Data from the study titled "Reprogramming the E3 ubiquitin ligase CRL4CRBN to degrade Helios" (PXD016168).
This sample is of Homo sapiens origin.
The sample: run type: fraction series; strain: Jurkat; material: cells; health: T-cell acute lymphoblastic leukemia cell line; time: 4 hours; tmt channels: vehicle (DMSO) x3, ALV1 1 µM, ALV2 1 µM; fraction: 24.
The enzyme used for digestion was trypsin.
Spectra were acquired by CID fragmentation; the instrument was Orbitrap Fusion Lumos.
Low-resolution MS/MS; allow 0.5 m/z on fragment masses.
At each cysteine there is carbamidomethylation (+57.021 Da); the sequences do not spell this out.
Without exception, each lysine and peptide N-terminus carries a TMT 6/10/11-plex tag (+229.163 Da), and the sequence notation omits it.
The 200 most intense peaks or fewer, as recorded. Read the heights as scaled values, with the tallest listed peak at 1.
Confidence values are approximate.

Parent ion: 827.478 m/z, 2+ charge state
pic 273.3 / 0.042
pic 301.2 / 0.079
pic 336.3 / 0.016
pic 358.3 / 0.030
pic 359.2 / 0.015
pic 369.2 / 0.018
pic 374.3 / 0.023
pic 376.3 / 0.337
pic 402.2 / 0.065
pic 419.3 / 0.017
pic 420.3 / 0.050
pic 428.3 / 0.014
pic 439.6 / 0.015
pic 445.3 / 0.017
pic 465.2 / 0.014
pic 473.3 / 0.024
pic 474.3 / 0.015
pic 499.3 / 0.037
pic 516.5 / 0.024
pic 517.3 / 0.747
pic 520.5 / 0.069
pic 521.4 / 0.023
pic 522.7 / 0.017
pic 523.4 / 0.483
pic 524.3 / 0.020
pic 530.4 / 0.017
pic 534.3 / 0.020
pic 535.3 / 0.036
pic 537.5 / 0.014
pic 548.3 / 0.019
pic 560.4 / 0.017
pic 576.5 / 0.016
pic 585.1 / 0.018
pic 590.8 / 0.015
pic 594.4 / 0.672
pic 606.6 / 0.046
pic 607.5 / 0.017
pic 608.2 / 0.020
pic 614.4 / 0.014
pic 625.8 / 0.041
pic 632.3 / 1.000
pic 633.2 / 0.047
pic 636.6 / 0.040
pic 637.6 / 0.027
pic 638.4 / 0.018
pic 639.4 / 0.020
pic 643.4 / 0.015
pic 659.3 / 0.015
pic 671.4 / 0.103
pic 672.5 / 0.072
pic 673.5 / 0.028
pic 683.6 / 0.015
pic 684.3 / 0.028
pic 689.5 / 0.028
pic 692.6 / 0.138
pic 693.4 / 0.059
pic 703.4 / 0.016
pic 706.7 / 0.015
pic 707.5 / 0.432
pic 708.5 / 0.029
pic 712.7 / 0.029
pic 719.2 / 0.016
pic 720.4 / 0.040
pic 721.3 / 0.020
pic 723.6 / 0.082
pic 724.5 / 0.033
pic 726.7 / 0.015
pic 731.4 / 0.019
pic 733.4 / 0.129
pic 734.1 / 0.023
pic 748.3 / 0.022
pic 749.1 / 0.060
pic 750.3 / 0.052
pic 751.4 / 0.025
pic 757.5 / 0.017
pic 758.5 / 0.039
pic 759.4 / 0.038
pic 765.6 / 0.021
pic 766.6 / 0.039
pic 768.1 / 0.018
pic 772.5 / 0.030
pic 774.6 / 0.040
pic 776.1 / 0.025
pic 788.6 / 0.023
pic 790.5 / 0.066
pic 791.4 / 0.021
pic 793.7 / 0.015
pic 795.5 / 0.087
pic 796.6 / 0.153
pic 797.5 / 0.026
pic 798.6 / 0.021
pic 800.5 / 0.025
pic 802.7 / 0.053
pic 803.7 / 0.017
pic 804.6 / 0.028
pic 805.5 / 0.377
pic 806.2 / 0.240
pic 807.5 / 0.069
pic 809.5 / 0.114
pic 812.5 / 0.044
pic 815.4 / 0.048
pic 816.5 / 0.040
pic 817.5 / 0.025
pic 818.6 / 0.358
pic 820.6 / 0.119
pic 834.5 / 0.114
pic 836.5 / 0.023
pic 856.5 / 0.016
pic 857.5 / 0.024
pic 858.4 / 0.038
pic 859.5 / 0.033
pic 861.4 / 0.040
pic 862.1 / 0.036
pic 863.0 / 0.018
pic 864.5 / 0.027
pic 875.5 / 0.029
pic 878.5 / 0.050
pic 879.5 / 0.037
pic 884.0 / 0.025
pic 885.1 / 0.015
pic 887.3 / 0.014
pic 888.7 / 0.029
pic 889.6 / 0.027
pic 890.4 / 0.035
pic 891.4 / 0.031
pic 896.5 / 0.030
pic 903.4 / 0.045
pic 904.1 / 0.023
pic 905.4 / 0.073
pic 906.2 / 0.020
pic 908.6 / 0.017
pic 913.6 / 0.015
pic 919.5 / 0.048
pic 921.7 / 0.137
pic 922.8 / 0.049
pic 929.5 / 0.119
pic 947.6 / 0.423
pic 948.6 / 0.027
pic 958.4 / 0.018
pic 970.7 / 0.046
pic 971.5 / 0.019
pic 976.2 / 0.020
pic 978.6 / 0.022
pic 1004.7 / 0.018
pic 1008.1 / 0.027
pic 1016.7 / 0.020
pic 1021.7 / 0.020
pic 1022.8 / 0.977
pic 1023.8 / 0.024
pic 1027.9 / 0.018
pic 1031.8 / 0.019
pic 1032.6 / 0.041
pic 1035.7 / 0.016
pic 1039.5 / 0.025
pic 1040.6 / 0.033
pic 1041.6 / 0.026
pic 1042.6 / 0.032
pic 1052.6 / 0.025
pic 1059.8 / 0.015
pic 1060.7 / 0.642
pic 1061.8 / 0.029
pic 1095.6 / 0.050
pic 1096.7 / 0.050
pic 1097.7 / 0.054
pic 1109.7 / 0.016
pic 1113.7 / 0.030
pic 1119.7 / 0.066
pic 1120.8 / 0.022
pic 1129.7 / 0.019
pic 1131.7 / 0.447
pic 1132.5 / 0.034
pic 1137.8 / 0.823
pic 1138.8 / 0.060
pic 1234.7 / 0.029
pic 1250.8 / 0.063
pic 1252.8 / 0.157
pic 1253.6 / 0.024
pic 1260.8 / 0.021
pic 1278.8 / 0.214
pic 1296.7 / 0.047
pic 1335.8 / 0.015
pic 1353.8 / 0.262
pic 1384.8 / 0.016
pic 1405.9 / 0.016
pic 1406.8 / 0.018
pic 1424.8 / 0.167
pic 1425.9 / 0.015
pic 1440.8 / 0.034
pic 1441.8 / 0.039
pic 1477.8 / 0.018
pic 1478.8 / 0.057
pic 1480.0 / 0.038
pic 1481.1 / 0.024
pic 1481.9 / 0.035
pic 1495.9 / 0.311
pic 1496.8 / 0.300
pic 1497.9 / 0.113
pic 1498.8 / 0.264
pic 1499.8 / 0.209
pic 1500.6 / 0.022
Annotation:
mz,ion
273.3,a1
301.2,b1
374.3,a2
376.3,y1
499.3,b3-H2O
517.3,b3
523.4,y2
524.3,y2 iso1
594.4,y3
632.3,b4
633.2,b4 iso1
707.5,y4
708.5,y4 iso1
733.4,b5
818.6,precursor-H2O++
820.6,y5
834.5,b6
921.7,y6
922.8,y6 iso1
929.5,b7-H2O
947.6,b7
948.6,b7 iso1
1022.8,y7
1023.8,y7 iso1
1042.6,b8-H2O
1060.7,b8
1061.8,b8 iso1
1113.7,b9-H2O
1119.7,y8-H2O
1131.7,b9
1132.5,b9 iso1
1137.8,y8
1138.8,y8 iso1
1252.8,y9
1253.6,y9 iso1
1260.8,b10-H2O
1278.8,b10
1353.8,y10
Candidate: ATDDTTLLAFK
Confidence in the match: secure, 99%
Elemental formula: C69[13C]8H126N14[15N]2O23 | Monoisotopic mass: 1652.9391 Da | Backbone bonds with an ion: 10 of 10 | Protein: Unconventional myosin-VIIb (MYO7B, Q6PIF6) | Location: 1514-1524 | Precursor neutral mass: 1652.941 Da | Stretches of unproven order: none